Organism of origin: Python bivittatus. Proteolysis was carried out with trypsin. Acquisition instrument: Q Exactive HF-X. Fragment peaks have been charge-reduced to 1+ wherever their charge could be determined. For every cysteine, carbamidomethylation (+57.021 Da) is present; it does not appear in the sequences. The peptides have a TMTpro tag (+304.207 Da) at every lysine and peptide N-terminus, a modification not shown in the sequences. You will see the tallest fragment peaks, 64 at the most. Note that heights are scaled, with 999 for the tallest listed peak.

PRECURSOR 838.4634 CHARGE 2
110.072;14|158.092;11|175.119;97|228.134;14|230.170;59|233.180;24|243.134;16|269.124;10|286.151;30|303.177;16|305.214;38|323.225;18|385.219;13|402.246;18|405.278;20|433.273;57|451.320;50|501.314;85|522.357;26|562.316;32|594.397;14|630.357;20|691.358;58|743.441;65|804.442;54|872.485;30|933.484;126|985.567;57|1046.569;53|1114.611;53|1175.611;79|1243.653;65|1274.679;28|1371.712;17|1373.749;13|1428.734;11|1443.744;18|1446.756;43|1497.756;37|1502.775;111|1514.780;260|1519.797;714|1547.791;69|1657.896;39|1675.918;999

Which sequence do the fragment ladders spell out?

The neutral mass of the precursor (m/z 838.4634, 2+) is 1674.912 Da.

y ladder, read from the C-terminal end, beginning with water plus a proton (19.018):
y1 175.119: +156.101 = R
y2 303.177: +128.058 = Q
y3 402.246: +99.069 = V
y4 501.314: +99.068 = V
y5 630.357: +129.043 = E
y6 743.441: +113.084 = L/I
y7 872.485: +129.044 = E
y8 985.567: +113.082 = L/I
y9 1114.611: +129.044 = E
y10 1243.653: +129.042 = E
Difference between MH+ and the last y ion: 432.27 = Q with the terminal +304.21

b series | from N-terminus | start H+ (1.007):
b1 433.273: +432.266 = Q with the terminal +304.21
b2 562.316: +129.043 = E
b3 691.358: +129.042 = E
b4 804.442: +113.084 = L/I
b5 933.484: +129.042 = E
b6 1046.569: +113.085 = L/I
b7 1175.611: +129.042 = E
b8 1274.679: +99.068 = V
b9 1373.749: +99.070 = V
From the last b ion to the whole peptide (MH+ - H2O): 284.16 = possibly Q + R

The matched peptide is QEEIEIEVVQR, calculated mass 1674.911 Da. These steps cannot tell L from I.

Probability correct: 0.99
Assignments:
1675.918 prec
933.484 b5
175.119 y1
501.314 y4
1175.611 b7
1243.653 y10
743.441 y6
691.358 b3
985.567 y8
433.273 b1
804.442 b4
1114.611 y9
1046.569 b6
305.214 tag ion
562.316 b2
872.485 y7
286.151 y2-17
1274.679 b8
630.357 y5
405.278 a1
402.246 y3
303.177 y2
1373.749 b9
385.219 y3-17
158.092 y1-17